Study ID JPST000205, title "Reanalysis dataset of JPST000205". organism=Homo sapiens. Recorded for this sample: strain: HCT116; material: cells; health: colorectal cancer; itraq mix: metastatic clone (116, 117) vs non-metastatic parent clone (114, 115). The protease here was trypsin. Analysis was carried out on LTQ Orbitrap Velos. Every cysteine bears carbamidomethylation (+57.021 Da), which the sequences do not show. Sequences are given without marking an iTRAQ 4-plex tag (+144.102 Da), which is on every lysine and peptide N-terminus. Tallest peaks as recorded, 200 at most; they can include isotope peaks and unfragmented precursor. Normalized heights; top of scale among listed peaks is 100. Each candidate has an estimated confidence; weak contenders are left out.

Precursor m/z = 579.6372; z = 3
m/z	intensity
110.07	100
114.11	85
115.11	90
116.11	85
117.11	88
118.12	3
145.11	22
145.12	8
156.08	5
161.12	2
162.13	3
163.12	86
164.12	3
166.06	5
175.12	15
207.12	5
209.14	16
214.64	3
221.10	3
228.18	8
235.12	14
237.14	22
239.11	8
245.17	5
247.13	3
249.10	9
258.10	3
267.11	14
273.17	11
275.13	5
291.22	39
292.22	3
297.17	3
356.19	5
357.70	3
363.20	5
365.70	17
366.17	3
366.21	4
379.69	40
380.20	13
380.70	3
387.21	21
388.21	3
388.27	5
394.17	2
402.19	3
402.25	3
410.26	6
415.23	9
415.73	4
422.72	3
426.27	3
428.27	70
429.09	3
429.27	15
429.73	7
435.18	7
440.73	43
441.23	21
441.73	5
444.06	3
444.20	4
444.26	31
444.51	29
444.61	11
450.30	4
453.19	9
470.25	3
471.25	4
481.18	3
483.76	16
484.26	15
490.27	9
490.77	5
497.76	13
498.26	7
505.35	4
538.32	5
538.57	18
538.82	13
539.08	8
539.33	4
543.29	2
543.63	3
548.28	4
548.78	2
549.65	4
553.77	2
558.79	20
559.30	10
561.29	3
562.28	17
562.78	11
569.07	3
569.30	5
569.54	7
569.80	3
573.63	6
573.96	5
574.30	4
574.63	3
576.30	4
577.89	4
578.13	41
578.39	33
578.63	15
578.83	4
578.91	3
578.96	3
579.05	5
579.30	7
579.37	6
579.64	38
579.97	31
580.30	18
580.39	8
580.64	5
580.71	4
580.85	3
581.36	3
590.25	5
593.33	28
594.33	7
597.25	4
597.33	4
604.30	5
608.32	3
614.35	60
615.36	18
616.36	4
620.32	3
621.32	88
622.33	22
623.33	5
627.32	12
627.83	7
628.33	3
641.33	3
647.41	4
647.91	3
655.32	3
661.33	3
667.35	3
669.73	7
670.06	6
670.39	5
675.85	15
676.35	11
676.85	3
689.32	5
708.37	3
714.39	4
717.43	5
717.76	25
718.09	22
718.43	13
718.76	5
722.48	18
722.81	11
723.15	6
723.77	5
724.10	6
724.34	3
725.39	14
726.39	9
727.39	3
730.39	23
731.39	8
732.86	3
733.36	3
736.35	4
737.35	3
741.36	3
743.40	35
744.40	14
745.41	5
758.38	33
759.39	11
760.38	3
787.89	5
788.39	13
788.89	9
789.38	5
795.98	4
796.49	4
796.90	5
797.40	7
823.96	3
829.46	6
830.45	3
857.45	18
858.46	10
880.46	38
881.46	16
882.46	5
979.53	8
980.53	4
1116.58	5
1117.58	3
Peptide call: QNPHHVHEWHK - near certain
Modified residues: only the fixed ones
Elemental formula: C73[13C]6H113N25[15N]2O18
Calculated monoisotopic mass: 1735.8899 Da
Matched intensity: 64%
Bond coverage: 10 of 10
Protein match: Pre-mRNA-splicing factor SYF1 (XAB2, Q9HCS7)
Position in protein: 352-362
Organism: Homo sapiens
Observed mass: 1735.890 Da
Order not shown by the fragments: none
What each peak is:
- immonium H, 110.07
- reporter ion, 114.11
- reporter ion, 115.11
- reporter ion, 116.11
- reporter ion, 117.11
- reporter ion isotope, 118.12
- int. PH-CO, 207.12
- int. HV-CO, 209.14
- y2 2+, 214.64
- int. PH, 235.12
- int. HV, 237.14
- int. HE-CO, 239.11
- a1, 245.17
- int. HH-CO, 247.13
- int. HE-H2O, 249.10
- int. HE, 267.11
- b1, 273.17
- int. HH, 275.13
- y1, 291.22
- y1 isotope, 292.22
- y4-H2O 2+, 363.20
- b5 2+, 379.69
- b5 2+ isotope, 380.20
- b5 2+ 2nd isotope, 380.70
- b2, 387.21
- b2 isotope, 388.21
- y2-H2O, 410.26
- y2, 428.27
- int. HEW-H2O, 435.18
- y5 2+, 440.73
- y5 2+ isotope, 441.23
- y5 2+ 2nd isotope, 441.73
- int. HEW, 453.19
- int. PHHV, 471.25
- y6 2+, 490.27
- y6 2+ isotope, 490.77
- b7 2+, 497.76
- b7 2+ isotope, 498.26
- y7 2+, 558.79
- y7 2+ isotope, 559.30
- b8 2+, 562.28
- b8 2+ isotope, 562.78
- parent-H2O 3+, 573.63
- parent 3+, 579.64
- parent 3+ isotope, 579.97
- int. HEWH, 590.25
- a4, 593.33
- a4 isotope, 594.33
- b4-NH3, 604.30
- y3, 614.35
- y3 isotope, 615.36
- y3 2nd isotope, 616.36
- b4, 621.32
- b4 isotope, 622.33
- b4 2nd isotope, 623.33
- y8 2+, 627.32
- y8 2+ isotope, 627.83
- y8 2+ 2nd isotope, 628.33
- b9 2+, 655.32
- y9 2+, 675.85
- y9 2+ isotope, 676.35
- y9 2+ 2nd isotope, 676.85
- y4-H2O, 725.39
- y4-H2O isotope, 726.39
- y4-H2O 2nd isotope, 727.39
- a5, 730.39
- a5 isotope, 731.39
- b5-NH3, 741.36
- y4, 743.40
- y4 isotope, 744.40
- y4 2nd isotope, 745.41
- b5, 758.38
- b5 isotope, 759.39
- b5 2nd isotope, 760.38
- a6, 829.46
- b6, 857.45
- b6 isotope, 858.46
- y5, 880.46
- y5 isotope, 881.46
- y5 2nd isotope, 882.46
- y6, 979.53
- y6 isotope, 980.53
- y7, 1116.58
- y7 isotope, 1117.58